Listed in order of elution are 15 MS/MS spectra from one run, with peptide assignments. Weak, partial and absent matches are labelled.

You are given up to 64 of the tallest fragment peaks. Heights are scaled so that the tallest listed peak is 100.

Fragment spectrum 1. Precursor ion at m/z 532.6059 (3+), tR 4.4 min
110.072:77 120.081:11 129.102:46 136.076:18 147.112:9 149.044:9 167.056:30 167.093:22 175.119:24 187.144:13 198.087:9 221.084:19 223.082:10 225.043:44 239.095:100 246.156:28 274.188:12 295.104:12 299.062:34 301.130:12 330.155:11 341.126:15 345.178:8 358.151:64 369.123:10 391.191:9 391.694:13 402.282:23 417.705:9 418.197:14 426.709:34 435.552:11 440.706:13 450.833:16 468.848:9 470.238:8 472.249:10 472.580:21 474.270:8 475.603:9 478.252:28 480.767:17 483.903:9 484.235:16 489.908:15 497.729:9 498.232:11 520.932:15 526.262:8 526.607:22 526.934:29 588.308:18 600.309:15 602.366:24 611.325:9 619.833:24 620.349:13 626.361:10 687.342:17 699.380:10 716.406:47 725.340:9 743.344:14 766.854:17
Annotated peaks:
mz,ion
147.11,y1+ +K
402.28,y3+ +VR
602.37,y5+ +AE
716.41,y6+ +N
619.83,y11++
478.25,y12+++ +H(cam)
358.15,b2+ +YH(cam)
743.34,b6+
440.71,b7++ +H
497.73,b8++ +N
129.10,y1-H2O+
699.38,y6-NH3+
611.33,y11-NH3++
330.16,a2+
526.61,prec-H2O+++
526.93,prec-NH3+++
110.07,imm H
136.08,imm Y
498.23,b8++ isotope
Hits:
  YH(cam)TINGHNAEVRK (0.45)
  (cam)-YHTINGHNAEVRK (0.25)

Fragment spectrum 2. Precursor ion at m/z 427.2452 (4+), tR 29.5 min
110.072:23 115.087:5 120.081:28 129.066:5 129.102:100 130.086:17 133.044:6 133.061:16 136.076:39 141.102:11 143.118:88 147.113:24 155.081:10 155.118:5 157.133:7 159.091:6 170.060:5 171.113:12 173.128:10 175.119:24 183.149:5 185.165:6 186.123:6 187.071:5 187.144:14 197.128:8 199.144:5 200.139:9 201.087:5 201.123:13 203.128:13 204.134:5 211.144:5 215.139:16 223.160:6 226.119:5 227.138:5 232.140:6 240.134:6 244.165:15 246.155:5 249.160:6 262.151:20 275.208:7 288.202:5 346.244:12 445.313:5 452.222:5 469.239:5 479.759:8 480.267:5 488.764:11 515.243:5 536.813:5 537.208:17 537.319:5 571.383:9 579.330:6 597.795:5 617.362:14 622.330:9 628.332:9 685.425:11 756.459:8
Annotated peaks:
mz,ion
147.11,y1+ +K
275.21,y2+ +K
346.24,y3+ +A
445.31,y4+ +V
223.16,y4++
617.36,y6+ +GD
171.11,b1+ +(cam)-I
622.33,b5+
488.76,b9++
129.10,y1-H2O+
130.09,y1-NH3+
141.10,b2-H2O++
479.76,b9-H2O++
143.12,a1+
452.22,int. KGEH
110.07,imm H
Hits:
  (cam)-IKGEHPGLSIGDVAKK (0.75)
  IKGEH(cam)PGLSIGDVAKK (0.10)

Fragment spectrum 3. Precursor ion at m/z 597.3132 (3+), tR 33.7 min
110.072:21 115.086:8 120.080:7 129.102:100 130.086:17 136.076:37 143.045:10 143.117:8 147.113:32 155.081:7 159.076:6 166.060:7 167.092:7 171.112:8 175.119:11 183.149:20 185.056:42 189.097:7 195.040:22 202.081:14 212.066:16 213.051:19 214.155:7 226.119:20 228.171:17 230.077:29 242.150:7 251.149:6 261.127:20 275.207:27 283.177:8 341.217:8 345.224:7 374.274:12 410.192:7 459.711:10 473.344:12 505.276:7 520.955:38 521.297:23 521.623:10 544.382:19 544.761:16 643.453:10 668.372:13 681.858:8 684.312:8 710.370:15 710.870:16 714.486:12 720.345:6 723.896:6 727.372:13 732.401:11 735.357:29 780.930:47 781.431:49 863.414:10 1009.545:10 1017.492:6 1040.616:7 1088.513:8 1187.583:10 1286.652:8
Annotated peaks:
mz,ion
147.11,y1+ +K
275.21,y2+ +K
374.27,y3+ +V
473.34,y4+ +V
544.38,y5+ +A
643.45,y6+ +V
714.49,y7+ +A
1040.62,y9+ +YY
668.37,y11++ +TH(cam)
732.40,y12++ +Q
780.93,y13++ +P
520.96,y13+++
230.08,b2+ +DN
129.10,y1-H2O+
130.09,y1-NH3+
723.90,y12-NH3++
212.07,b2-H2O+
213.05,b2-NH3+
202.08,a2+
242.15,int. AVA
341.22,int. AVAV
684.31,int. PQTH(cam)Y
110.07,imm H
136.08,imm Y
781.43,y13++ isotope
Hits:
  DNPQTH(cam)YYAVAVVKK (0.75)

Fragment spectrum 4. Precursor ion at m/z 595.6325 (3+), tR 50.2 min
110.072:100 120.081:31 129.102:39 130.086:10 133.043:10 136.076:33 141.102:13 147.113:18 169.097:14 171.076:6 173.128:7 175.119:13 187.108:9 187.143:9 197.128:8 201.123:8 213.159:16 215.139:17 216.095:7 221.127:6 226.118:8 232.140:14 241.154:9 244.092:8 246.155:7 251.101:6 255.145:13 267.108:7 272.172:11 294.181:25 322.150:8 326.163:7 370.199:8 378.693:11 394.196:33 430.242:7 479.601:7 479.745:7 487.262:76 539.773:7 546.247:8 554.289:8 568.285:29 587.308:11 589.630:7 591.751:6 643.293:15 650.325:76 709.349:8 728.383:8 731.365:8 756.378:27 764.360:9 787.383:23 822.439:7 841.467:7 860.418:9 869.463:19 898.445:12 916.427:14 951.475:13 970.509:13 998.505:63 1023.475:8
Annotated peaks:
mz,ion
175.12,y1+ +R
272.17,y2+ +P
430.24,y4+ +GT
487.26,y5+ +G
650.33,y6+ +Y
787.38,y7+ +H
394.20,y7++
916.43,y8+ +E
643.29,b4+
322.15,b4++
756.38,b5+ +L
378.69,b5++
869.46,b6+ +L
998.51,b7+ +E
568.29,b8++ +H
255.15,y2-NH3+
728.38,a5+
841.47,a6+
970.51,a7+
589.63,prec-H2O+++
244.09,int. EN
267.11,int. EH
110.07,imm H
136.08,imm Y
Hits:
  (cam)-WRENLLEHYGGTPR (0.50)
  WRE(cam)NLLEHYGGTPR (0.15)

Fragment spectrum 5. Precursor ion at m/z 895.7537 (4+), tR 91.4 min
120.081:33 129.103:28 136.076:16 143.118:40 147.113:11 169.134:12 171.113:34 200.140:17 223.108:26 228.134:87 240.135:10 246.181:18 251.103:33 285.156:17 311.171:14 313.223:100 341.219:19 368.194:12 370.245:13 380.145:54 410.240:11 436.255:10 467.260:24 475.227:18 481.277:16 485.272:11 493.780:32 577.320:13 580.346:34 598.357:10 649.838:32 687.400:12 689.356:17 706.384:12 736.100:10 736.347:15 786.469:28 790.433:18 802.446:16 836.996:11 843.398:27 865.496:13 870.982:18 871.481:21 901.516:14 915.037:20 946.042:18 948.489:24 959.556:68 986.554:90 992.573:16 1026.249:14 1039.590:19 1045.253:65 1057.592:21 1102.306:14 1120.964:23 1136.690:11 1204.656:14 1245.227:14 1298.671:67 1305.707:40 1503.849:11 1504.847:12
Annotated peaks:
mz,ion
147.11,y1+ +K
246.18,y2+ +V
577.32,y5+ +TTE
790.43,y7+ +NV
986.55,y9+ +PV
493.78,y9++
1057.59,y10+ +A
1204.66,y11+ +F
1305.71,y12+ +T
1503.85,y14+ +VV
171.11,b2+ +IG
228.13,b3+ +G
341.22,b4+ +I
598.36,b7+ +GTV
129.10,y1-H2O+
485.27,y9-NH3++
481.28,b6-H2O+
580.35,b7-H2O+
143.12,a2+
200.14,a3+
313.22,a4+
285.16,int. GGIG
311.17,int. PVN
410.24,int. PVNV
120.08,imm F
1504.85,y14+ isotope
Hits:
  IGGIGTVPVGRVETGVLK(ac)P(ox)GMVVTFAPVNVTTEVK (0.30)
  IGGIGTVPVGRVETGVLK(ac)PGM(ox)VVTFAPVNVTTEVK (0.05)

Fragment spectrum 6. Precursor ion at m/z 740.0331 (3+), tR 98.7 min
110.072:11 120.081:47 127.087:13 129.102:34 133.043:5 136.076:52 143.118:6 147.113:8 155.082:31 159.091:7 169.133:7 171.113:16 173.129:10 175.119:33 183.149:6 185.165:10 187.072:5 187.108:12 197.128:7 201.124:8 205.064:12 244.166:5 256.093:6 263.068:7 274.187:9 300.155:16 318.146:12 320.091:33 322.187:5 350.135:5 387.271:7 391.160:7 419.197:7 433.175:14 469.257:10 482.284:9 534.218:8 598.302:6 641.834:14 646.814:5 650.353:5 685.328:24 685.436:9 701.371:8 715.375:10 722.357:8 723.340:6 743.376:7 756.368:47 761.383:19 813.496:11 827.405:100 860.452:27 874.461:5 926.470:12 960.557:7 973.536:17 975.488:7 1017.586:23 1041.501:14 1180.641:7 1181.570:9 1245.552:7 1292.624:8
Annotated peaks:
mz,ion
175.12,y1+ +R
322.19,y2+ +F
469.26,y3+ +F
598.30,y4+ +E
685.33,y5+ +S
756.37,y6+ +A
827.41,y7+ +A
926.47,y8+ +V
1041.50,y9+ +D
1245.55,y11+ +GM(ox)
155.08,b2+ +(+26)-AG
318.15,b3+ +Y
419.20,b4+ +T
534.22,b5+ +D
761.38,b7+ +KV
860.45,b8+ +V
973.54,b9+ +I
1292.62,b12+ +GM(ox)D
646.81,b12++
743.38,b7-H2O+
127.09,a2+
143.12,int. IG-CO
171.11,int. IG
205.06,int. GM(ox)
263.07,int. M(ox)D
320.09,int. GM(ox)D
433.18,int. IGM(ox)D
120.08,imm F
136.08,imm Y
Hits:
  (+26)-AGYTDKVVIGM(ox)DVAASEFFR (0.85)

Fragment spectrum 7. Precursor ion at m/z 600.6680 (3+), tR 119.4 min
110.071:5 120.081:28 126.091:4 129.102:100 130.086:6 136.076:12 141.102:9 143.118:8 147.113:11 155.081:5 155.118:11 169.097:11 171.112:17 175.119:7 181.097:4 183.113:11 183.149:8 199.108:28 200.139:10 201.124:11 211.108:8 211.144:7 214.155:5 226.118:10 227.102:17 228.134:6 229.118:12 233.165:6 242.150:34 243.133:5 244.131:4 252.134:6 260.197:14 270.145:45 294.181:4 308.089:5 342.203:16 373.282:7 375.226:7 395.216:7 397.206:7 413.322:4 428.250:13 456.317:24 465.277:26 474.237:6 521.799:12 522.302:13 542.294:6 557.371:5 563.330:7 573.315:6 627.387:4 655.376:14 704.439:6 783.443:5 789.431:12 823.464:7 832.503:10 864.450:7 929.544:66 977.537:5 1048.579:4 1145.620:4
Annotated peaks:
mz,ion
260.20,y2+ +KL
375.23,y3+ +D
864.45,y7+
977.54,y8+ +L
1048.58,y9+ +A
1145.62,y10+ +P
573.32,y10++
228.13,b2+ +(cam)-GL
542.29,b5+ +KEG
655.38,b6+ +I
823.46,b8+ +PA
200.14,a2+
627.39,a6+
120.08,imm F
Hits:
  (cam)-GLKEGIPALDNFLDKL (0.60)
  GLK(cam)EGIPALDNFLDKL (0.10)

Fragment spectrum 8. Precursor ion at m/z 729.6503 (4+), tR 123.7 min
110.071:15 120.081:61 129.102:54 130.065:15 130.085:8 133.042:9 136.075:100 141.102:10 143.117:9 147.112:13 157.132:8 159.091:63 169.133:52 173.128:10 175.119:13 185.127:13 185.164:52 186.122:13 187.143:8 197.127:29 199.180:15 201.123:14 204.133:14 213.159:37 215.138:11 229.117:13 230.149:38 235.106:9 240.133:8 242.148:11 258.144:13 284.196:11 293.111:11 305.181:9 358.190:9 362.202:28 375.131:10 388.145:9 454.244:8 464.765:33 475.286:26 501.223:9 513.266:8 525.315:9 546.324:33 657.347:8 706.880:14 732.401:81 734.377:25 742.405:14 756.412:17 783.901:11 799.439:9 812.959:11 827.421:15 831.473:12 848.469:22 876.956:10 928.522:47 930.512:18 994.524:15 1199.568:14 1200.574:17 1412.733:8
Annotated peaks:
mz,ion
147.11,y1+ +K
204.13,y2+ +G
305.18,y3+ +T
362.20,y4+ +G
475.29,y5+ +I
546.32,y6+ +A
732.40,y7+ +W
831.47,y8+ +V
928.52,y9+ +P
464.77,y9++
213.16,b2+ +VI
284.20,b3+ +A
513.27,b5+ +DN
657.35,b11++
706.88,b12++ +V
756.41,b13++ +V
812.96,b14++ +L
848.47,b15++ +A
994.52,b17++ +YE
129.10,y1-H2O+
130.09,y1-NH3+
186.12,y2-H2O+
358.19,y7-NH3++
185.16,a2+
157.13,int. IA-CO
169.13,int. PV-CO
185.13,int. IA
197.13,int. PV
235.11,int. AY
242.15,int. AIG
293.11,int. YE
454.24,int. PVWA
136.08,imm Y
159.09,imm W
Hits:
  VIADNVK(cam)DWSKVVLAYEPVWAIGTGK (0.35)
  VIADNVKDWSK(cam)VVLAYEPVWAIGTGK (0.30)
  VIADNVKD(cam)WSKVVLAYEPVWAIGTGK (0.05)

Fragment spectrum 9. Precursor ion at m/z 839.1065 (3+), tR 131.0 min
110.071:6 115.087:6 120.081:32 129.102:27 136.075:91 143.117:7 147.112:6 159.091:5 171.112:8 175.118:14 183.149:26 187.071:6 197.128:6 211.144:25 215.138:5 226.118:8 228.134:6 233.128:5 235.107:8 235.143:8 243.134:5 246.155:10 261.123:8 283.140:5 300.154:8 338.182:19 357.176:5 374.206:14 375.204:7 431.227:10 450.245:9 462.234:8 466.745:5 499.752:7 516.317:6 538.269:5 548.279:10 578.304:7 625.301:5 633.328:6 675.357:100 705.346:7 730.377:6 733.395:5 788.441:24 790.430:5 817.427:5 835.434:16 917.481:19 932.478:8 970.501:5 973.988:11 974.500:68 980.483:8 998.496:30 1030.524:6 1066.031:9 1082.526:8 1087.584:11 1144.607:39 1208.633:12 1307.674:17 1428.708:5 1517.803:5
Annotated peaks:
mz,ion
175.12,y1+ +R
246.16,y2+ +A
450.25,y4+ +GF
578.30,y5+ +Q
675.36,y6+ +P
338.18,y6++
788.44,y7+ +L
917.48,y8+ +E
974.50,y9+ +G
1087.58,y10+ +L
1144.61,y11+ +G
1307.67,y12+ +Y
1517.80,y14+ +PL
375.20,b3+ +(+26)-YGK
462.23,b4+ +S
835.43,b7+ +PYL
998.50,b8+ +Y
499.75,b8++
548.28,b9++ +P
1208.63,b10+ +L
1428.71,b12+ +YG
970.50,y17-NH3++
817.43,b7-H2O+
980.48,b8-H2O+
143.12,int. GL-CO
171.11,int. GL
183.15,int. PL-CO
187.07,int. GE
211.14,int. PL
215.14,int. EL-CO
226.12,int. PQ
228.13,int. GLG
233.13,int. PY-CO
243.13,int. EL
261.12,int. PY
283.14,int. PQG
300.15,int. LGE
357.18,int. GLGE
374.21,int. PYL
431.23,int. PLYG
120.08,imm F
136.08,imm Y
Hits:
  (+26)-YGKSPYLYPLYGLGELPQGFAR (0.75)

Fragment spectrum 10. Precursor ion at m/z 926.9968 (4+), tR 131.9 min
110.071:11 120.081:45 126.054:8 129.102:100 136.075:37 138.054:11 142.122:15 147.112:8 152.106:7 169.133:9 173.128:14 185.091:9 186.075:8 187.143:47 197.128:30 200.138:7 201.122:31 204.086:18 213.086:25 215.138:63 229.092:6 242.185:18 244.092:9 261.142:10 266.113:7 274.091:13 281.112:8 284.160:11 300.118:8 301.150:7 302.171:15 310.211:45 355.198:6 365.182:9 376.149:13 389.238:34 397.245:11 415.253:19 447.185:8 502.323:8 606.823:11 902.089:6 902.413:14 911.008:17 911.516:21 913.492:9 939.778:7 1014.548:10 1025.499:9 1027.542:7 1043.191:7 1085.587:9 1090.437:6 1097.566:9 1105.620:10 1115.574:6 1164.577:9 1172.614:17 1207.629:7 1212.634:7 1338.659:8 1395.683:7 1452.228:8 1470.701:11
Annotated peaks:
mz,ion
261.14,y2+ +LE
389.24,y3+ +K
502.32,y4+ +L
1105.62,y9+
911.01,y16++
1097.57,y30+++
215.14,b2+ +LT
415.25,b4+ +IS
197.13,b2-H2O+
310.21,b3-H2O+
397.25,b4-H2O+
187.14,a2+
284.16,int. TIS-H2O
300.12,int. SPD
302.17,int. TIS
376.15,int. PDY
447.19,int. PDYA
110.07,imm H
120.08,imm F
136.08,imm Y
911.52,y16++ isotope
Hits:
  LTISPDYAYGATGH(cam)PGIIPPHATLVFDVELLKLE (0.30)

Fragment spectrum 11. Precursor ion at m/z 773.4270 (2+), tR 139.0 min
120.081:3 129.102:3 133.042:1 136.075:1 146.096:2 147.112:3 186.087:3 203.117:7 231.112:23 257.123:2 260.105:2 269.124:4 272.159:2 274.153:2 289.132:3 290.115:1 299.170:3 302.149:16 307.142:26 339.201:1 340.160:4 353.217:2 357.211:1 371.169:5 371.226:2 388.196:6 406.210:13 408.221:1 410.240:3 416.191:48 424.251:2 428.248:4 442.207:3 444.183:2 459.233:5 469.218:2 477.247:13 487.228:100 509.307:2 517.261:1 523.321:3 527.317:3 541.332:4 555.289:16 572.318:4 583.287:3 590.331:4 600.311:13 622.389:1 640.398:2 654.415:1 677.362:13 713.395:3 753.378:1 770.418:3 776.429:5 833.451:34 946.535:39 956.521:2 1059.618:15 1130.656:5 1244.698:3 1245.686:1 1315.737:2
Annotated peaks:
mz,ion
147.11,y1+ +K
307.14,y2+ +C(cam)
406.21,y3+ +V
477.25,y4+ +A
590.33,y5+ +L
677.36,y6+ +S
776.43,y7+ +V
833.45,y8+ +G
946.54,y9+ +L
1059.62,y10+ +I
1130.66,y11+ +A
1244.70,y12+ +N
1315.74,y13+ +A
231.11,b2+ +(+26)-FG
302.15,b3+ +A
416.19,b4+ +N
487.23,b5+ +A
600.31,b6+ +I
713.40,b7+ +L
770.42,b8+ +G
956.52,b10+ +VS
129.10,y1-H2O+
289.13,y2-H2O+
290.12,y2-NH3+
388.20,y3-H2O+
459.23,y4-H2O+
408.22,y8-H2O++
469.22,b5-H2O+
583.29,b6-NH3+
146.10,a1+
203.12,a2+
274.15,a3+
572.32,a6+
186.09,int. AN
257.12,int. ANA
260.11,int. VC(cam)
272.16,int. SLA
299.17,int. NAI
357.21,int. LGVS
371.23,int. VSLA
120.08,imm F
133.04,imm C(cam)
Hits:
  (+26)-FGANAILGVSLAVC(cam)K (0.90)

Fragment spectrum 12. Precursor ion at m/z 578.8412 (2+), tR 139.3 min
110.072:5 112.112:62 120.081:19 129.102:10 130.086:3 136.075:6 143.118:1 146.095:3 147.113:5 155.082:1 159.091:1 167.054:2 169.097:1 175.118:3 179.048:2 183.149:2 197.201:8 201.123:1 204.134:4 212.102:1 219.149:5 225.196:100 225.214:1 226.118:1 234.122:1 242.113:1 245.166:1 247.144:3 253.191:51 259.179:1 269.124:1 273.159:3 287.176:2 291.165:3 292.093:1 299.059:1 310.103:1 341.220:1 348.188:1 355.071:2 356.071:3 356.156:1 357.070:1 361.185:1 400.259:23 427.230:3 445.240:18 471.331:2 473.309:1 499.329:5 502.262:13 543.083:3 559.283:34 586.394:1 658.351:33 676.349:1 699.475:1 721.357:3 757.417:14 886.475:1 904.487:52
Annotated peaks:
mz,ion
147.11,y1+ +K
204.13,y2+ +G
291.17,y3+ +S
348.19,y4+ +G
445.24,y5+ +P
502.26,y6+ +G
559.28,y7+ +G
658.35,y8+ +V
757.42,y9+ +V
904.49,y10+ +F
253.19,b2+ +(+26)-II
400.26,b3+ +F
499.33,b4+ +V
129.10,y1-H2O+
130.09,y1-NH3+
273.16,y3-H2O+
427.23,y5-H2O+
886.48,y10-H2O+
112.11,a1+
225.20,a2+
471.33,a4+
155.08,int. GP
212.10,int. GGP
219.15,int. FV-CO
242.11,int. PGS
247.14,int. FV
269.12,int. GGPG
120.08,imm F
Hits:
  (+26)-IIFVVGGPGSGK (0.80)

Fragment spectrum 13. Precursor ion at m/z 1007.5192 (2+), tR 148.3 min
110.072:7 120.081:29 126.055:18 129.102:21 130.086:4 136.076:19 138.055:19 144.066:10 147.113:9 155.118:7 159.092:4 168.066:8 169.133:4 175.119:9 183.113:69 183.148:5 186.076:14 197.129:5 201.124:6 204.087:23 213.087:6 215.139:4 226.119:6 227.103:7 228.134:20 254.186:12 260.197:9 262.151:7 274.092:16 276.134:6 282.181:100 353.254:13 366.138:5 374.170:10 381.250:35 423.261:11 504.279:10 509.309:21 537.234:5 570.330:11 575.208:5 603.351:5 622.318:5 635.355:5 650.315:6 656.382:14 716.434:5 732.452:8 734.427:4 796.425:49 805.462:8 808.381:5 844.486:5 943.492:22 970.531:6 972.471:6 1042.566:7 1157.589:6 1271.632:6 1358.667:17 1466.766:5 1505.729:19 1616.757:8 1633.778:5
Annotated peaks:
mz,ion
147.11,y1+ +K
260.20,y2+ +L
423.26,y3+ +Y
570.33,y4+ +F
796.43,y6+ +PE
943.49,y7+ +F
1042.57,y8+ +V
1157.59,y9+ +D
1271.63,y10+ +N
1358.67,y11+ +S
1505.73,y12+ +F
1633.78,y13+ +Q
183.11,b2+ +(+26)-VG
282.18,b3+ +V
381.25,b4+ +V
509.31,b5+ +Q
656.38,b6+ +F
972.47,b9+ +SND
129.10,y1-H2O+
130.09,y1-NH3+
1616.76,y13-NH3+
155.12,a2+
254.19,a3+
353.25,a4+
227.10,int. PE
228.13,int. VQ
276.13,int. QF
374.17,int. FPE
537.23,int. PEFY
650.32,int. PEFYL
120.08,imm F
136.08,imm Y
Hits:
  (+26)-VGVVQFSNDVFPEFYLK (0.90)

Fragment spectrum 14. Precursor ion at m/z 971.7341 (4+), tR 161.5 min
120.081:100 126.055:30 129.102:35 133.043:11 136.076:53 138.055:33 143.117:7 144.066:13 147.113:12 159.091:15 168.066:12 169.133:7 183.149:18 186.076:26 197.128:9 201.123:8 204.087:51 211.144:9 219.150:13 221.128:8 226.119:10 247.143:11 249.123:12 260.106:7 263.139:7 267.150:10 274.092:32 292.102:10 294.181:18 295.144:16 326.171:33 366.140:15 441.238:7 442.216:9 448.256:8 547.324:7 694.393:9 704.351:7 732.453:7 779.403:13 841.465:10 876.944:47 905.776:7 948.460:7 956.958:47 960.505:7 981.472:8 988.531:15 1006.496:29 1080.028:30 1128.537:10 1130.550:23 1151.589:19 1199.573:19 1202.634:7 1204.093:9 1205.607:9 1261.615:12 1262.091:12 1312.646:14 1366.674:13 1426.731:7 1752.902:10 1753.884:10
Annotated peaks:
mz,ion
147.11,y1+ +K
294.18,y2+ +F
779.40,y6+
981.47,y8+ +SD
1128.54,y9+ +F
1199.57,y10+ +A
1312.65,y11+ +I
1752.90,y15+
876.94,y15++
956.96,y16++ +C(cam)
1006.50,y17++ +V
1080.03,y18++ +F
1130.55,y19++ +T
1204.09,y20++ +F
1261.62,y21++ +D
1366.67,y23++ +PL
448.26,b4+
547.32,b5+ +V
694.39,b6+ +F
841.47,b7+ +F
988.53,b8+ +F
1151.59,b9+ +Y
129.10,y1-H2O+
948.46,y16-NH3++
183.15,int. PL-CO
211.14,int. PL
219.15,int. VF-CO
221.13,int. FT-CO
247.14,int. VF
249.12,int. FT
260.11,int. VC(cam)
263.14,int. YV
267.15,int. FF-CO
295.14,int. FF
326.17,int. PLD
441.24,int. PTEI
442.22,int. FFF
120.08,imm F
133.04,imm C(cam)
136.08,imm Y
Hits:
  GKYVVFFFYPLDFTFVC(cam)PTEIIAFSDRAEEFK selected as M+1 (0.99)
Molecular formula: C189H264N38O49S

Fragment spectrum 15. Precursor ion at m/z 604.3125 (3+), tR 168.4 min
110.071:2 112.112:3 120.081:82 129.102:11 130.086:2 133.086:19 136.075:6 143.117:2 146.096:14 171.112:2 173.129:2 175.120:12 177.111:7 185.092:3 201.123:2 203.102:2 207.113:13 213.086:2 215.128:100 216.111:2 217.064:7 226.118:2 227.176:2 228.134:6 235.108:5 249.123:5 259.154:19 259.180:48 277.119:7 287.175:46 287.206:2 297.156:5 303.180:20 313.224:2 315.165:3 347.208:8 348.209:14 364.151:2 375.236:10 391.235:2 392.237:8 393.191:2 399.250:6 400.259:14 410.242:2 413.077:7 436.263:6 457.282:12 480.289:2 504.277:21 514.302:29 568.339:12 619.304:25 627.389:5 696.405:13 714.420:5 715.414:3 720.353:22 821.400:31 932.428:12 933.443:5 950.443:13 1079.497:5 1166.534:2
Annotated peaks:
mz,ion
175.12,y1+ +R
375.24,y3+ +SL
504.28,y4+ +E
619.30,y5+ +D
720.35,y6+ +T
821.40,y7+ +T
950.44,y8+ +E
287.18,b2+ +(+26)-LF
400.26,b3+ +I
457.28,b4+ +G
514.30,b5+ +G
627.39,b6+ +L
714.42,b7+ +S
932.43,y8-H2O+
1079.50,y9-H2O+
1166.53,y10-H2O+
696.41,b7-H2O+
112.11,a1+
259.18,a2+
143.12,int. IG-CO
171.11,int. IG
173.13,int. LS-CO
185.09,int. TT-H2O
201.12,int. LS
203.10,int. TT
207.11,int. SF-CO
228.13,int. IGG
235.11,int. SF
249.12,int. FE-CO
277.12,int. FE
315.17,int. GGLS
364.15,int. SFE
120.08,imm F
Hits:
  (+26)-LFIGGLSFETTDESLR (0.90)

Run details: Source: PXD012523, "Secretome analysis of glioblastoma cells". The sample was sourced from Homo sapiens. Conditioned medium filtered and concentrated (10 kDa), ethanol-precipitated, trypsin in-solution digest, SPE desalting; 1 µg peptide on nano-RSLC C18 50 cm, 180 min gradient, Q Exactive Plus, DDA top15 HCD. Digestion was done with trypsin. Fragmentation used: HCD.